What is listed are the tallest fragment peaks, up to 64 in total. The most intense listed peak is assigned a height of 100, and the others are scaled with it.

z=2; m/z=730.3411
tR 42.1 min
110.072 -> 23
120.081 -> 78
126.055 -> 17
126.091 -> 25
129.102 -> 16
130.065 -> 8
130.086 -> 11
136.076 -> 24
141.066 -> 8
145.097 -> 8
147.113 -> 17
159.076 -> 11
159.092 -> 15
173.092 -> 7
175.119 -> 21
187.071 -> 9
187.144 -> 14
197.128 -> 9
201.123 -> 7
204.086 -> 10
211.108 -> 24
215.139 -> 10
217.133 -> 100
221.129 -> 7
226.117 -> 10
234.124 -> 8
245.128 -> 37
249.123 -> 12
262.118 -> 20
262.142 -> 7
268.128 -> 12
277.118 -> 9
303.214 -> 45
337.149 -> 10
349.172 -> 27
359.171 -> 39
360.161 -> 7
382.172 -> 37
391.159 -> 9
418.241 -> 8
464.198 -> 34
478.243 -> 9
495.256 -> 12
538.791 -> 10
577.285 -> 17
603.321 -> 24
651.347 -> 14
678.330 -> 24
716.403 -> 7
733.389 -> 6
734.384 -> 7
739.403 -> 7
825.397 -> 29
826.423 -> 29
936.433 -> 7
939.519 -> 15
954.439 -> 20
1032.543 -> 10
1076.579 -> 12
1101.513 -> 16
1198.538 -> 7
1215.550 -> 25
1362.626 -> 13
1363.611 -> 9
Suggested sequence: PFNFEFTIDSDK
Reliability: very strong
Elemental formula: C68H94N14O22
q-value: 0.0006
Labelled peaks: 120.081: immonium F | 129.102: y1-18 | 130.086: y1-17 | 147.113: y1 | 187.144: internal-TI-28 | 197.128: internal-TI-18 | 215.139: internal-TI | 217.133: a2 | 221.129: internal-FT-28 | 234.124: internal-FN-28 | 245.128: b2 | 249.123: internal-FT | 262.118: internal-FN | 262.142: y2 | 277.118: internal-FE | 349.172: y3 | 359.171: b3 | 391.159: internal-NFE | 464.198: y4 | 577.285: y5 | 678.330: y6 | 825.397: y7 | 936.433: y8-18 | 954.439: y8 | 1101.513: y9 | 1198.538: b10 | 1215.550: y10 | 1362.626: y11

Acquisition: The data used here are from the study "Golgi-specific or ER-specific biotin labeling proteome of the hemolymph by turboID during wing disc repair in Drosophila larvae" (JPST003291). The sample was sourced from Drosophila melanogaster. Conditions of this sample: material: larval hemolymph; genotype: fat body Mgat2-V5-TurboID (Golgi-targeted); treatment: wing disc ablation. Enzymatic digestion was performed using trypsin. Instrument used: Q Exactive. Fragmentation used: HCD.